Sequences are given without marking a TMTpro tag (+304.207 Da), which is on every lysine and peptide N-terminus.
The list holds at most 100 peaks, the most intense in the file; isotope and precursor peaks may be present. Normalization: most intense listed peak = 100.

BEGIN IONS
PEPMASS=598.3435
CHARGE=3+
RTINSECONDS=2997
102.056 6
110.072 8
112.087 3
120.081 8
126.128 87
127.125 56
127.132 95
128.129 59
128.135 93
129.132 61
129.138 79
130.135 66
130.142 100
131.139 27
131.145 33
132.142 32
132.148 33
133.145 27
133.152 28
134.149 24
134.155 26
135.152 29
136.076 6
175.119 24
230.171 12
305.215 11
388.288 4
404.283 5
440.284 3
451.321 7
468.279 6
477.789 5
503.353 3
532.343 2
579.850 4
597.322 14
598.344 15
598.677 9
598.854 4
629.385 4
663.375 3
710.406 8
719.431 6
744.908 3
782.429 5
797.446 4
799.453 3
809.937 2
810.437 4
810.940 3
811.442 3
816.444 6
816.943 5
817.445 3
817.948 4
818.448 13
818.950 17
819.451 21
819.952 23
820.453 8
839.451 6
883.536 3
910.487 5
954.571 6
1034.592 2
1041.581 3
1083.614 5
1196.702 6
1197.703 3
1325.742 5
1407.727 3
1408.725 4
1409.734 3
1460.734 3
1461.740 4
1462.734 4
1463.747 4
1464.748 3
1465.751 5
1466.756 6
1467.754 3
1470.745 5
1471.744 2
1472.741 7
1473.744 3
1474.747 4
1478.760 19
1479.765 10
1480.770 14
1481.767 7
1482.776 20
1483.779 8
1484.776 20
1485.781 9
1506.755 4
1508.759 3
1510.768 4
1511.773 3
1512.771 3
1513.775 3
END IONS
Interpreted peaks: immonium E 102.056, immonium R-17 112.087, immonium F 120.081, tag reporter 126.128, tag reporter 127.125, tag reporter 127.132, tag reporter 128.129, tag reporter 128.135, tag reporter 129.132, tag reporter 129.138, tag reporter 130.135, tag reporter 130.142, tag reporter 131.139, tag reporter 131.145, tag reporter 132.142, tag reporter 132.148, tag reporter 133.145, tag reporter 133.152, tag reporter 134.149, tag reporter 134.155, tag reporter 135.152, immonium Y 136.076, y1 175.119, cleaved tag 305.215, a1 440.284, b1 468.279, y5^2 477.789, p^3 598.344, p^3+i 598.677, y8^2 663.375, b3 710.406, b4 839.451, y4 883.536, b5 910.487, y5 954.571, y6 1083.614, y7 1196.702, y7+i 1197.703, y8 1325.742
Likeliest peptide: YELEAFKER
Match confidence: 99%
Could also be: none close
Theoretical neutral mass: 1792.0016 Da
Source protein: Hsp90 co-chaperone Cdc37 (Cdc37, Q61081)
Protein positions: 255-263
Residues whose order the peaks leave open: F6-E8

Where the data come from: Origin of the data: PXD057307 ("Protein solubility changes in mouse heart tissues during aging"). Sample species: Mus musculus. Conditions of this sample: material: heart tissue; fraction: 40. For digestion, trypsin was used. The fragmentation method was HCD, and the measurements were made on Q Exactive HF.